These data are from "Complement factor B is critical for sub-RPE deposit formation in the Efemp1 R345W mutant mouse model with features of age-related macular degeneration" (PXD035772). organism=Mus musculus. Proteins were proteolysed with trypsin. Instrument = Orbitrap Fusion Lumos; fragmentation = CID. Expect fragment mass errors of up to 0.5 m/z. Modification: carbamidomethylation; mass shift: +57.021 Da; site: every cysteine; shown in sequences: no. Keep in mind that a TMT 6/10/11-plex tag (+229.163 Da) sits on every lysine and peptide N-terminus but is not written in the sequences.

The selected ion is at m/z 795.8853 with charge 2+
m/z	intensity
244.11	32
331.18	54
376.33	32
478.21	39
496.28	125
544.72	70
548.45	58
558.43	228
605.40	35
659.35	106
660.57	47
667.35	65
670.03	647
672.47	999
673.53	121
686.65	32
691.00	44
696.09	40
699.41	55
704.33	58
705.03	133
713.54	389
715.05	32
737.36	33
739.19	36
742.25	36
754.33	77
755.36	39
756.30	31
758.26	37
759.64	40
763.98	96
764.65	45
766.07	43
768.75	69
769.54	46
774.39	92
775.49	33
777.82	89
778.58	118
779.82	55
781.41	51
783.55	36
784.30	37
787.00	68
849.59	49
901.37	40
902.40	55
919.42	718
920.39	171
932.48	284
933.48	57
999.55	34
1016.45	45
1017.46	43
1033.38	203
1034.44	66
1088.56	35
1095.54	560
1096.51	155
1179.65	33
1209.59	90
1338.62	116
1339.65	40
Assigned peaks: {"496.28": "y4", "659.35": "y5 +Y", "919.42": "y7 +PY", "1033.38": "y8 +N", "558.43": "b3 +NTL", "672.47": "b4 +N", "932.48": "b6 +PY", "1095.54": "b7 +Y", "1209.59": "b8 +N", "1338.62": "b9 +E", "478.21": "y4-H2O", "901.37": "y7-H2O", "902.40": "y7-NH3", "1016.45": "y8-NH3", "787.00": "parent-H2O 2+", "673.53": "b4 isotope", "920.39": "y7 isotope", "933.48": "b6 isotope", "1034.44": "y8 isotope", "1096.51": "b7 isotope", "1339.65": "b9 isotope"}
Interpretation: NTLNPYYNESF
Estimated probability: 0.99
Runners-up: none close
Error: -0.3 ppm; Protein's organism: Mus musculus; Precursor neutral mass: 1589.756 Da; Cleavage: one end was not made by the enzyme; Order taken from the database: N1-L3, P5-Y6, S10-F11